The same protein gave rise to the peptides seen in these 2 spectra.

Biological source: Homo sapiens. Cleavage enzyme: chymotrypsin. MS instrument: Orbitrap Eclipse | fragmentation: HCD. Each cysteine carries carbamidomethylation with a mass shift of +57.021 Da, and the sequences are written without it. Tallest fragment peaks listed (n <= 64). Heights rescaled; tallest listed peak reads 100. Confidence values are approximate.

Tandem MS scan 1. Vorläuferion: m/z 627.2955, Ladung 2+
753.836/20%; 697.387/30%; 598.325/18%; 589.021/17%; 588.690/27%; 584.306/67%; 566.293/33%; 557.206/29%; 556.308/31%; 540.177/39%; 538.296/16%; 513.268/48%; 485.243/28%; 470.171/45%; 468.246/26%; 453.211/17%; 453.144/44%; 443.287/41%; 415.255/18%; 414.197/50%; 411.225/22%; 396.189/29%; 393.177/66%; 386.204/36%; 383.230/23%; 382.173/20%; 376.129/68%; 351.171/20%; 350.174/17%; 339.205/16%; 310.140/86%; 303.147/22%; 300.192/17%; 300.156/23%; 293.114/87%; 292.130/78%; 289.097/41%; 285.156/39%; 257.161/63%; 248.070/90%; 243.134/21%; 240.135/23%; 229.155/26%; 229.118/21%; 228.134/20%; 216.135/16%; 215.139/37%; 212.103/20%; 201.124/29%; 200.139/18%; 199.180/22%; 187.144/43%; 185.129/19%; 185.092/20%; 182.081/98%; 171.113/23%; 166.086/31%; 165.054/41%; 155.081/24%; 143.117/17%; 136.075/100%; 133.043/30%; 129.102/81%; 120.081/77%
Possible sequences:
1. GGGLEVAISCQY, probability 99%
Fragment matches:
753.836/20% ?; 697.387/30% b8; 598.325/18% ?; 589.021/17% ?; 588.690/27% ?; 584.306/67% b7; 566.293/33% b7-H2O; 557.206/29% y4; 556.308/31% a7; 540.177/39% y4-NH3; 538.296/16% ?; 513.268/48% b6; 485.243/28% ?; 470.171/45% y3; 468.246/26% ?; 453.211/17% ?; 453.144/44% y3-NH3; 443.287/41% ?; 415.255/18% ?; 414.197/50% b5; 411.225/22% ?; 396.189/29% b5-H2O; 393.177/66% ?; 386.204/36% a5; 383.230/23% ?; 382.173/20% ?; 376.129/68% internal SCQ; 351.171/20% ?; 350.174/17% ?; 339.205/16% ?; 310.140/86% y2; 303.147/22% ?; 300.192/17% ?; 300.156/23% internal GLE; 293.114/87% y2-NH3; 292.130/78% y2-H2O; 289.097/41% ?; 285.156/39% b4; 257.161/63% a4; 248.070/90% ?; 243.134/21% ?; 240.135/23% ?; 229.155/26% ?; 229.118/21% ?; 228.134/20% internal GGL; 216.135/16% ?; 215.139/37% ?; 212.103/20% ?; 201.124/29% ?; 200.139/18% ?; 199.180/22% ?; 187.144/43% ?; 185.129/19% ?; 185.092/20% ?; 182.081/98% y1; 171.113/23% ?; 166.086/31% ?; 165.054/41% ?; 155.081/24% ?; 143.117/17% ?; 136.075/100% Imm-Y; 133.043/30% Imm-C(cam); 129.102/81% ?; 120.081/77% ?

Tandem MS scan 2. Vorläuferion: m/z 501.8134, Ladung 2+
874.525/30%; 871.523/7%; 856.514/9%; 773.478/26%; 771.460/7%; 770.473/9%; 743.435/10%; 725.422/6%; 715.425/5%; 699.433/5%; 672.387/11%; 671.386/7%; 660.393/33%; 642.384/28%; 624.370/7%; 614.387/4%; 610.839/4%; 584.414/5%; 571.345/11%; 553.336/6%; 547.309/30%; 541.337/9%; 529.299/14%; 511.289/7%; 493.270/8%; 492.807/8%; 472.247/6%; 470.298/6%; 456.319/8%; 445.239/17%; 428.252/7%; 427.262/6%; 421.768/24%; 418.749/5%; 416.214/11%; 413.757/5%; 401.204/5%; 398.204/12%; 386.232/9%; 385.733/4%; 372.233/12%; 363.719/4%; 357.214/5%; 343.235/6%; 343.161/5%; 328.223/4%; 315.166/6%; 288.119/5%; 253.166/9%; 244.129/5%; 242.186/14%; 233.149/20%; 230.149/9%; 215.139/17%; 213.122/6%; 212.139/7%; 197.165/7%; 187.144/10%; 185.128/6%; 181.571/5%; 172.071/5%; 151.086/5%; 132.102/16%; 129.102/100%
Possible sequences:
1. KTILKDATL, probability 99%
Fragment matches:
874.525/30% y8; 871.523/7% b8; 856.514/9% y8-H2O; 773.478/26% y7; 771.460/7% ?; 770.473/9% b7; 743.435/10% ?; 725.422/6% ?; 715.425/5% ?; 699.433/5% b6; 672.387/11% ?; 671.386/7% ?; 660.393/33% y6; 642.384/28% y6-H2O; 624.370/7% ?; 614.387/4% ?; 610.839/4% ?; 584.414/5% b5; 571.345/11% ?; 553.336/6% ?; 547.309/30% y5; 541.337/9% ?; 529.299/14% y5-H2O; 511.289/7% ?; 493.270/8% ?; 492.807/8% precursor-H2O^2; 472.247/6% ?; 470.298/6% internal ILKD; 456.319/8% b4; 445.239/17% ?; 428.252/7% internal LKDA; 427.262/6% b8-H2O^2; 421.768/24% ?; 418.749/5% ?; 416.214/11% internal KDAT; 413.757/5% ?; 401.204/5% y4-H2O; 398.204/12% ?; 386.232/9% ?; 385.733/4% ?; 372.233/12% ?; 363.719/4% ?; 357.214/5% internal LKD; 343.235/6% b3; 343.161/5% ?; 328.223/4% internal TIL; 315.166/6% internal KDA; 288.119/5% internal DAT; 253.166/9% ?; 244.129/5% internal KD; 242.186/14% internal LK; 233.149/20% y2; 230.149/9% b2; 215.139/17% y2-H2O; 213.122/6% b2-NH3; 212.139/7% b2-H2O; 197.165/7% ?; 187.144/10% ?; 185.128/6% ?; 181.571/5% ?; 172.071/5% ?; 151.086/5% ?; 132.102/16% y1; 129.102/100% ?

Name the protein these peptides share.
Trifunctional enzyme subunit alpha, mitochondrial (HADHA, P40939).

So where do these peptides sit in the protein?
GGGLEVAISCQY (147-158), KTILKDATL (386-394).

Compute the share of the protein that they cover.
3% of the protein: 21 of 763 residues.